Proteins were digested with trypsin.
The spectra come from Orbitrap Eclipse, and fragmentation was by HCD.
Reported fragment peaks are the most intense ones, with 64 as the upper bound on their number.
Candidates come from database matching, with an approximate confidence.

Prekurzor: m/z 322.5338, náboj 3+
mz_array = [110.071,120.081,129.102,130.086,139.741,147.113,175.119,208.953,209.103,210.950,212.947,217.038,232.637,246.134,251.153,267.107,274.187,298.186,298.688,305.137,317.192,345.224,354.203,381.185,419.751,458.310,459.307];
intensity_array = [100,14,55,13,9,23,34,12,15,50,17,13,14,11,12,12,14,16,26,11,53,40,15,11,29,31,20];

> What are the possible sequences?
1. KIEHLAVR, probability 0.99

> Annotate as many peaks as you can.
{"imm. H": 110.071, "y1": 175.119, "b4-17^2": 246.134, "y2": 274.187, "y5^2": 298.186, "y3": 345.224, "b3-17": 354.203, "y4": 458.310}